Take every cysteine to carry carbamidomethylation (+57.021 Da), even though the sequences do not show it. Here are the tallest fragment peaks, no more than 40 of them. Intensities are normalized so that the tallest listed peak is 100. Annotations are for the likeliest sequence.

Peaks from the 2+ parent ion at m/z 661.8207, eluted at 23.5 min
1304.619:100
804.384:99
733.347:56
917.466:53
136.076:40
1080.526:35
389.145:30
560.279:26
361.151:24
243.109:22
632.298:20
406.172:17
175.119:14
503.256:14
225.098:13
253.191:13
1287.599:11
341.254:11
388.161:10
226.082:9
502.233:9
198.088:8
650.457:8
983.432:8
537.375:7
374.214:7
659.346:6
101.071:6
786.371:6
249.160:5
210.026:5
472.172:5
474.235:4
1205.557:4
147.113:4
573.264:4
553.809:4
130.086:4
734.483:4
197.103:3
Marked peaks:
y1: 175.119
y3: 374.214
y4: 503.256
y5: 632.298
y6: 733.347
y7: 804.384
y8: 917.466
y9: 1080.526
b2: 243.109
b3: 406.172
y7-18: 786.371
b2-18: 225.098
b2-17: 226.082
b3-18: 388.161
b3-17: 389.145
b4-17: 502.233
b5-17: 573.264
a1: 101.071
Y immonium: 136.076
Top candidate: QNYLATEEAQR
Assignment confidence: 0.99
PTMs: none | Calculated monoisotopic mass: 1321.6262 Da | Matched intensity: 64% | Bonds covered: 8 of 10 | Precursor neutral mass: 1321.627 Da | Stretches of unproven order: Q1-N2, A9-Q10

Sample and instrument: Enzymatic digestion was performed using trypsin. Instrument of acquisition: Q Exactive Plus.